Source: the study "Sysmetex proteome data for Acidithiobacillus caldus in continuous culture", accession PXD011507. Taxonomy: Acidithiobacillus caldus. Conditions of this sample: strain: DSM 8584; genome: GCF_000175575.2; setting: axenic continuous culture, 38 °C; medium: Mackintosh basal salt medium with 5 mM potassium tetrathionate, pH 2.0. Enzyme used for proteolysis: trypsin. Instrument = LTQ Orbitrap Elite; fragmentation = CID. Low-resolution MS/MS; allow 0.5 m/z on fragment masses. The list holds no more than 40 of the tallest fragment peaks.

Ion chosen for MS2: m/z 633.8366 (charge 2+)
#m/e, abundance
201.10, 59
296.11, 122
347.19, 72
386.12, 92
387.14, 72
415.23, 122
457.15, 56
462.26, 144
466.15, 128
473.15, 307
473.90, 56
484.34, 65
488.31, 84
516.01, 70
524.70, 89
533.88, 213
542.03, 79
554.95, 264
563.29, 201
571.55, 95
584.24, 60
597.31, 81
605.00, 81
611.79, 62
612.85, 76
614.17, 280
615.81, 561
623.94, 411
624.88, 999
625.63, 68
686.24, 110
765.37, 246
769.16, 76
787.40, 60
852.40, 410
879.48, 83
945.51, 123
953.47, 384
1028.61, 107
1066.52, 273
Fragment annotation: y_3+ +VTK (347.19); y_4+ +D (462.26); y_5+ +T (563.29); y_7+ +MA (765.37); y_8+ +S (852.40); y_9+ +T (953.47); y_10+ +L (1066.52); y_10++ (533.88); y_11++ +T (584.24); b_2+ +VT (201.10); b_4+ +LT (415.23); b_3-H2O+ (296.11); b_5-H2O+ (484.34); b_8-H2O+ (787.40); precursor-H2O++ (624.88)
Proposed sequence: VTLTSMATDVTK
Match confidence: 99%
Molecular formula: C53H95N13O20S
Calculated monoisotopic mass: 1265.6537 Da
Precursor mass error: +3.9 ppm
Share of listed intensity explained: 49%
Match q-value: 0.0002
Order taken from the database: M6-A7, V10-K12